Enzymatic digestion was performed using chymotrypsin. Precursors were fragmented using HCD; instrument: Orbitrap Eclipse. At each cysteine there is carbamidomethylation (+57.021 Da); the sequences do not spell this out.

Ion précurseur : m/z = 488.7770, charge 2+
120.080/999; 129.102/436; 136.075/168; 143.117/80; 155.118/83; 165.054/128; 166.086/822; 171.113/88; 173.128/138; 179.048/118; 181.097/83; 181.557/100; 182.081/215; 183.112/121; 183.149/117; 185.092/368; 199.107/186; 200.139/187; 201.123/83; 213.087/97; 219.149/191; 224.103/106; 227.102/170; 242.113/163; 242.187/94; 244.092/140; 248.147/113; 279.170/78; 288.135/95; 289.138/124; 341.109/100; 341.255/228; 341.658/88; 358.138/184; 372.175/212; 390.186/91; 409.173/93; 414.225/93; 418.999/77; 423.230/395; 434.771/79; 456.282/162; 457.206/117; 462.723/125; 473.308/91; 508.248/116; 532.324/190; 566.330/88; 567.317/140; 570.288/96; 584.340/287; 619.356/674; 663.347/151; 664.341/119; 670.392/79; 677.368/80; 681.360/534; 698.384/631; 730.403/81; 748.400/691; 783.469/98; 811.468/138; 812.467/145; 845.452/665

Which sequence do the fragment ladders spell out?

The precursor, m/z 488.7770 with charge state 2+, has neutral mass 975.539 Da.

Reading the b ions from the N-terminus, with a proton (1.007) as the start:
b2 242.187: +241.180 = possibly K + L/I
b3 341.255: +99.068 = V
b4 456.282: +115.027 = D
b5 584.340: +128.058 = Q
b6 698.384: +114.044 = N
b7 811.468: +113.084 = L/I
Mass difference, last b ion to MH+ minus H2O: 147.07 = F

Sequence with mass gaps: <241.180>VDQNLF. L is written for L/I.

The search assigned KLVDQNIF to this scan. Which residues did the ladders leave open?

- KL: calculated 241.179, observed 241.180
Peptide mass: 975.539 Da (calculated).

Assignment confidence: 99%
Assignments: 120.080 (immonium F), 166.086 (y_1), 242.187 (b_2), 279.170 (y_2), 341.255 (b_3), 358.138 (int DQN), 456.282 (b_4), 457.206 (int VDQN), 566.330 (b_5-H2O), 567.317 (b_5-NH3), 584.340 (b_5), 670.392 (a_6), 681.360 (b_6-NH3), 698.384 (b_6), 783.469 (a_7), 811.468 (b_7)